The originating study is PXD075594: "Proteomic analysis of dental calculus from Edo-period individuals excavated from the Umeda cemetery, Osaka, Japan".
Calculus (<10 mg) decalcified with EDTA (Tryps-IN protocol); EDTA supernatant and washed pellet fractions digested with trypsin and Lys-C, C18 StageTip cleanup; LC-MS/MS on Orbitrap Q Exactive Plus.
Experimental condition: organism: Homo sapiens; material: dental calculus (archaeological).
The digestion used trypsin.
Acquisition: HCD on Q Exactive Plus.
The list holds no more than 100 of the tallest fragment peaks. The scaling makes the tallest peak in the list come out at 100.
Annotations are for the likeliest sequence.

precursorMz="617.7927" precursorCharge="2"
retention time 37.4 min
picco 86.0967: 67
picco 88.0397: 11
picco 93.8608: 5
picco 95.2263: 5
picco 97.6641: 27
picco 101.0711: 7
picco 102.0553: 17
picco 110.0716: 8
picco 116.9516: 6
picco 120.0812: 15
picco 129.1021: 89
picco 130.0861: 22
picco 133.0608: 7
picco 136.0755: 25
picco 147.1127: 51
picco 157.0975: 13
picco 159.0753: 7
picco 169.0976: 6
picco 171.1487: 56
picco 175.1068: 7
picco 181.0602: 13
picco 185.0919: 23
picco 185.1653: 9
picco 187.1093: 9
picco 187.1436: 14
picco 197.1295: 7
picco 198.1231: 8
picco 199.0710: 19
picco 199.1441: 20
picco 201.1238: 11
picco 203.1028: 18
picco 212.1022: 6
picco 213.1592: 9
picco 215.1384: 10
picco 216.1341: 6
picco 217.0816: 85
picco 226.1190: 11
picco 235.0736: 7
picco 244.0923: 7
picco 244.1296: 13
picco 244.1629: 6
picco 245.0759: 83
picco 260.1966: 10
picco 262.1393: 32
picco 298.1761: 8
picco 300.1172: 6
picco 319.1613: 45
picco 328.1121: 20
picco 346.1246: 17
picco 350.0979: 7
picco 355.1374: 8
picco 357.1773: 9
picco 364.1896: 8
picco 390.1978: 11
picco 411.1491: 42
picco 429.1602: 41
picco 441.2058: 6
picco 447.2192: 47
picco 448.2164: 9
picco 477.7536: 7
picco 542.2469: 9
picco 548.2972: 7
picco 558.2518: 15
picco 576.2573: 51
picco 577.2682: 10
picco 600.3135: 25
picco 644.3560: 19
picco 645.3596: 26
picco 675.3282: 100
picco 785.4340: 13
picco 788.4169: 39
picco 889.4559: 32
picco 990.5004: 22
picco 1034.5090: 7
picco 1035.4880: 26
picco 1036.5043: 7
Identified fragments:
| m/z | ion |
|---|---|
| 147.1127 | y1 |
| 262.1393 | y2 |
| 319.1613 | y3 |
| 390.1978 | y4 |
| 447.2192 | y5 |
| 576.2573 | y6 |
| 675.3282 | y7 |
| 788.4169 | y8 |
| 889.4559 | y9 |
| 990.5004 | y10 |
| 245.0759 | b2 |
| 346.1246 | b3 |
| 129.1021 | y1-H2O |
| 130.0861 | y1-NH3 |
| 244.1296 | y2-H2O |
| 558.2518 | y6-H2O |
| 328.1121 | b3-H2O |
| 429.1602 | b4-H2O |
| 542.2469 | b5-H2O |
| 88.0397 | a1 |
| 217.0816 | a2 |
| 175.1068 | internal-TT-CO |
| 185.0919 | internal-TT-H2O |
| 185.1653 | internal-LV-CO |
| 187.1436 | internal-TL-CO |
| 197.1295 | internal-TL-H2O |
| 203.1028 | internal-TT |
| 213.1592 | internal-LV |
| 215.1384 | internal-TL |
| 244.0923 | internal-AGD |
| 357.1773 | internal-VEGA |
| 86.0967 | imm L/I |
| 102.0553 | imm E |
Peptide matches:
1. DETTLVEGAGDK	very strong, 99%
Chemical formula: C50H83N13O23 | Precursor mass error: -1.3 ppm | Matched intensity: 65% | Bonds covered: 10 of 11 | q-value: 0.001 | Neutral mass: 1233.571 Da | Residues the ladder does not order: D1-E2